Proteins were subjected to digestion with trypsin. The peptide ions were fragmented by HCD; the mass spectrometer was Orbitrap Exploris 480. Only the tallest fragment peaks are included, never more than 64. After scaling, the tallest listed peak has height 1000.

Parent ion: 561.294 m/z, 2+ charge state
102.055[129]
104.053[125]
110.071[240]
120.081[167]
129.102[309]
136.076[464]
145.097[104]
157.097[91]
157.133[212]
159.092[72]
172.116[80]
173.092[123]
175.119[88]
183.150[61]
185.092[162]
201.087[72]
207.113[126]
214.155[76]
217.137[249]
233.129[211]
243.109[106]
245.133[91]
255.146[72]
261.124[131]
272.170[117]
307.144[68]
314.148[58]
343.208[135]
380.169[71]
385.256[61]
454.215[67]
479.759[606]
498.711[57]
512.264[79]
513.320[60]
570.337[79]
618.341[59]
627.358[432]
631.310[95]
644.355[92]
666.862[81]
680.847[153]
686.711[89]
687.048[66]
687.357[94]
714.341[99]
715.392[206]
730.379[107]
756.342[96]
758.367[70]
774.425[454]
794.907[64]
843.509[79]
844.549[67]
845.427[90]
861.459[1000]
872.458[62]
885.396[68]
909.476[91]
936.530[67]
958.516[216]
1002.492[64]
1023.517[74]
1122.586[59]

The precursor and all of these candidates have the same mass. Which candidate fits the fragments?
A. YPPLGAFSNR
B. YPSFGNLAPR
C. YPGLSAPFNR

B, namely YPSFGNLAPR. b and y ions matched in the spectrum: 5 for A, 10 for B and 5 for C.

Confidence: almost certain, 99%
Fragment ions: imm(F) 120.081 | imm(Y) 136.076 | internal PS-CO 157.097 | y1+ 175.119 | internal PS 185.092 | a2+ 233.129 | y2-NH3+ 255.146 | b2+ 261.124 | y2+ 272.170 | y3+ 343.208 | y9++ 479.759 | y5+ 570.337 | y6+ 627.358 | y7+ 774.425 | y8+ 861.459 | y9+ 958.516